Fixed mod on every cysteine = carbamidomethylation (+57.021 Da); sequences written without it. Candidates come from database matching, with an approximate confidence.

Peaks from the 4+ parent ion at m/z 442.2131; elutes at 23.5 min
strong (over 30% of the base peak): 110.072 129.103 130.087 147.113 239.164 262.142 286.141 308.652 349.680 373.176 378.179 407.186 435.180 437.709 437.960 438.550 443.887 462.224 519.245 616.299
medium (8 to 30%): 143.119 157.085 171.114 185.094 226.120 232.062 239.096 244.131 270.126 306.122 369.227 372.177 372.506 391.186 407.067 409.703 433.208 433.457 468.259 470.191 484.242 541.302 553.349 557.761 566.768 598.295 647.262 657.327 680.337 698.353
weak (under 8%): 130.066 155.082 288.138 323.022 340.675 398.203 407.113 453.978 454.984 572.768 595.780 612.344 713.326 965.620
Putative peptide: EWHPDKNKDPGAEDK [0.99]
Modified residues: none
Elemental formula: C76H112N22O27
Error: +9.4 ppm
Intensity explained: 61%
Backbone bonds with an ion: 8 of 14
Organism: Homo sapiens
Stretches of unproven order: E1-W2, P4-D9
Explained peaks:
* 110.072 = Imm-H
* 129.103 = y1-H2O
* 130.087 = y1-NH3
* 147.113 = y1
* 155.082 = PG internal
* 226.120 = PGA internal
* 244.131 = y2-H2O
* 262.142 = y2
* 288.138 = a2
* 308.652 = y6^2+
* 373.176 = y3-H2O
* 391.186 = y3
* 435.180 = b3-H2O
* 437.709 = precursor-H2O^4+
* 437.960 = precursor-NH3^4+
* 438.550 = y12^3+
* 462.224 = y4
* 470.191 = PGAED internal
* 484.242 = y13^3+
* 519.245 = y5
* 566.768 = b9-H2O^2+
* 598.295 = y6-H2O
* 616.299 = y6
* 647.262 = b5-H2O
* 657.327 = y12^2+
* 698.353 = PDKNKD internal

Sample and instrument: Derived from Homo sapiens. The digest was prepared with trypsin. Fragmentation type: HCD.